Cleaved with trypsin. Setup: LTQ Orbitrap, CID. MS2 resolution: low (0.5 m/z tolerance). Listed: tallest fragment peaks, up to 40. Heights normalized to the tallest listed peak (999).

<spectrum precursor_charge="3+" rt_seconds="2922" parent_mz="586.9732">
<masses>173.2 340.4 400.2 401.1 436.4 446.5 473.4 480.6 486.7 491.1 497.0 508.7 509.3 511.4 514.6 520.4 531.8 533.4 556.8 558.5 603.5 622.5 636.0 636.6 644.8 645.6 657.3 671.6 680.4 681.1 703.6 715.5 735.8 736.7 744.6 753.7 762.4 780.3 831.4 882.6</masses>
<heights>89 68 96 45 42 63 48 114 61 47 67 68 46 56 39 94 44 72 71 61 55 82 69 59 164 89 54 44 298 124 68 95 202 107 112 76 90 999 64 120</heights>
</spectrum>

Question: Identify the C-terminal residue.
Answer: R, arginine.

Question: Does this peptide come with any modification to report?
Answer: No, none.

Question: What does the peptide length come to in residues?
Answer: 16 residues in total.

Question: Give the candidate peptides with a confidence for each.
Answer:
1) SLAQAEAEKQKEAAER, 99%

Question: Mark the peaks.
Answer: 780.3 y14 2+, 680.4 y12 2+, 644.8 y11 2+, 480.6 y8 2+, 744.6 y13 2+, 400.2 b4, 173.2 a2, 831.4 y7, 657.3 b12 2+

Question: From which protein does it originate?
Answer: Plectin (PLEC, A0A3Q1MRS3), residues 1823 to 1838.

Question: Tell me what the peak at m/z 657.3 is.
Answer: The m/z 657.3 peak is b12 2+, meaning the first 12 residues (SLAQAEAEKQKE), charge 2+.

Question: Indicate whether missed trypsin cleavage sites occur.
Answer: 2 in total, after K9 and K11.